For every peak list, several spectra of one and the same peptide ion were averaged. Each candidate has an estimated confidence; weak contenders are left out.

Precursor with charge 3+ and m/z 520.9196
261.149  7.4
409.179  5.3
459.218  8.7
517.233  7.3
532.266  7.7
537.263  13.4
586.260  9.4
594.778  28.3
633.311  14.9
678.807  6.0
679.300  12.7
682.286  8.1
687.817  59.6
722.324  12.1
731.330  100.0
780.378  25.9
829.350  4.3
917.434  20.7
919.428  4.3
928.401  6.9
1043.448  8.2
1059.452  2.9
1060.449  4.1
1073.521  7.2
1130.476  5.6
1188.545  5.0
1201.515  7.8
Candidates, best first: {"VSWDGVHFTEAANK": "high"}
Monoisotopic mass: 1559.7369 Da; Share of listed intensity explained: 85%; Protein match: GDSL esterase/lipase ACHE (ACHE, B4FZ87); Location: 356-369; Taxon: Zea mays; Order not shown by the fragments: G5-V6, E10-A12, N13-K14
Peak identities:
m/z 261.149: y2+
m/z 409.179: int(DGVH)
m/z 459.218: y8++
m/z 532.266: y5+
m/z 537.263: y10++
m/z 586.260: y11-NH3++
m/z 594.778: y11++
m/z 633.311: y6+
m/z 678.807: y12-H2O++
m/z 679.300: y12-NH3++
m/z 687.817: y12++
m/z 722.324: y13-H2O++
m/z 731.330: y13++
m/z 780.378: y7+
m/z 917.434: y8+
m/z 1073.521: y10+
m/z 1188.545: y11+

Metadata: The sample comes from Zea mays. Fragmentation used: CID.